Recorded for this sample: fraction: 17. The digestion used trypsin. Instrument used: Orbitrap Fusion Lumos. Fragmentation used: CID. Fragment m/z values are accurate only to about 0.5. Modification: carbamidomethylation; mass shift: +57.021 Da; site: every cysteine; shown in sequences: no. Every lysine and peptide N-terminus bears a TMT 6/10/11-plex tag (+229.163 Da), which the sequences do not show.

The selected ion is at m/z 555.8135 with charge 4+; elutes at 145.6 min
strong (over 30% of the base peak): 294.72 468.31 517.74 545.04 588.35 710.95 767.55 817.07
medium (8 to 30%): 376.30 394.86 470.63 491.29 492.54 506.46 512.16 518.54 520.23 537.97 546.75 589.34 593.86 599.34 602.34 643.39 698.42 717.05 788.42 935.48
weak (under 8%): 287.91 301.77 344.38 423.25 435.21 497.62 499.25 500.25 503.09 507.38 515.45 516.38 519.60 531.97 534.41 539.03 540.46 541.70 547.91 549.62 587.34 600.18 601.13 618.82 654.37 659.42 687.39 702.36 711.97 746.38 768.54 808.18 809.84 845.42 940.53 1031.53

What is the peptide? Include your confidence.
CLVGEFVSDALLVPDK
Est. probability: 0.99

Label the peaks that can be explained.
y1+	376.30
y2+	491.29
y3+	588.35
y3++	294.72
y4+	687.39
y9++	593.86
y10++	643.39
y11++	717.05
b3+	602.34
b4+	659.42
b5+	788.42
b5++	394.86
b6+	935.48
b6++	468.31
b7++	517.74
b9++	618.82
b10++	654.37
b11++	710.95
b12++	767.55
b13++	817.07
y3+ M+1	589.34